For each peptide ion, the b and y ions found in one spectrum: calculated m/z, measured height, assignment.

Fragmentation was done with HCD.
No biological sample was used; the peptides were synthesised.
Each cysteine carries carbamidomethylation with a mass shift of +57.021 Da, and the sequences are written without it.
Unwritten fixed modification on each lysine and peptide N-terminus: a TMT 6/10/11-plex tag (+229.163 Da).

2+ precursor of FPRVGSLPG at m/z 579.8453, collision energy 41
173.092	100	y2
286.176	3	y3
377.239	43	b1
393.745	4	b5++
437.261	21	b6++
474.291	1	b2
493.803	4	b7++
542.329	2	b8++
630.393	3	b3
782.452	48	y8
786.482	5	b5
873.514	14	b6
986.598	9	b7

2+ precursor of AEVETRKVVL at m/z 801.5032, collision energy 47
231.170	29	y2
301.207	49	b1
430.250	100	b2
458.258	9	b6++
472.826	7	y6++
529.318	37	b3
586.882	4	y8++
636.887	6	b7++
651.403	6	y9++
658.361	46	b4
687.497	14	y4
759.409	17	b5
843.598	5	y5
915.510	22	b6
944.645	19	y6

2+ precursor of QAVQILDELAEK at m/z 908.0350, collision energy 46
358.229	100	b1
376.276	31	y1
429.266	90	b2
505.318	14	y2
528.334	49	b3
576.355	14	y3
656.393	50	b4
689.440	6	y4
769.477	10	b5
818.482	5	y5
882.561	3	b6
933.509	3	y6
997.588	7	b7
1046.593	2	y7
1126.631	3	b8

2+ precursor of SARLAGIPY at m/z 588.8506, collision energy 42
182.081	6	y1
279.134	100	y2
317.202	6	b1
329.216	1	b4++
364.734	5	b5++
388.239	7	b2
393.245	43	b6++
449.787	9	b7++
498.314	4	b8++
544.340	8	b3
657.424	3	b4
728.462	5	b5
785.483	53	b6
860.499	4	y8
898.567	11	b7

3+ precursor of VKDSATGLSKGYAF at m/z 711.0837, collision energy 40
166.086	10	y1
237.123	6	y2
329.239	16	b1
343.752	6	b2++
401.265	100	b3++
444.781	22	b4++
480.300	15	b5++
530.824	12	b6++
559.335	31	b7++
615.877	11	b8++
659.393	6	b9++
686.497	2	b2
801.523	9	b3
814.466	6	y5
838.021	1	b10++
866.532	2	b11++
888.555	4	b4
901.498	12	y6
902.006	4	y13++
959.593	3	b5
1014.582	3	y7
1060.640	3	b6
1071.604	6	y8
1117.662	5	b7
1172.651	4	y9
1230.746	3	b8
1243.688	1	y10
1317.778	2	b9
1330.720	4	y11
1445.747	1	y12